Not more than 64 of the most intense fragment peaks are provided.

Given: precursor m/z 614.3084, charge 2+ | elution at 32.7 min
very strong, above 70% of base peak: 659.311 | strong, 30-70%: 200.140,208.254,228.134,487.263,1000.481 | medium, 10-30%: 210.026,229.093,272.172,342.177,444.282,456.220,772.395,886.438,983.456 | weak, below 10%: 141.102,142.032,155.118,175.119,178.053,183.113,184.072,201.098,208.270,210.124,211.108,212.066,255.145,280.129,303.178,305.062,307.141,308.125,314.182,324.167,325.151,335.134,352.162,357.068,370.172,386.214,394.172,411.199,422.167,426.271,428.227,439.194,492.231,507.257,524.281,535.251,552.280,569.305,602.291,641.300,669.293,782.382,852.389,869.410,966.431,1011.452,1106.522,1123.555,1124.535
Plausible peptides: {"NLNNIGDTNPR": "confident"}
Mods: none
Molecular formula: C49H82N18O19
Calculated mass: 1226.6004 Da
Bonds covered: 9 of 10
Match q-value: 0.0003
Observed mass: 1226.602 Da
Termini: one end was not made by the enzyme
Peak annotations: 175.12: y1 | 272.17: y2 | 386.21: y3 | 487.26: y4 | 602.29: y5 | 659.31: y6 | 772.40: y7 | 886.44: y8 | 1000.48: y9 | 228.13: b2 | 342.18: b3 | 456.22: b4 | 569.31: b5 | 255.15: y2-NH3 | 641.30: y6-H2O | 869.41: y8-NH3 | 983.46: y9-NH3 | 492.23: y9-NH3²⁺ | 210.12: b2-H2O | 211.11: b2-NH3 | 324.17: b3-H2O | 325.15: b3-NH3 | 439.19: b4-NH3 | 552.28: b5-NH3 | 200.14: a2 | 314.18: a3 | 428.23: a4 | 201.10: int NN-CO | 229.09: int NN

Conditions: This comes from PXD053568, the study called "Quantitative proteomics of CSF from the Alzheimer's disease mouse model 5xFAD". Taxonomy: Mus musculus. Recorded for this sample: material: cerebrospinal fluid. The peptides result from digestion with trypsin. The spectra come from Q Exactive HF, and fragmentation was by HCD.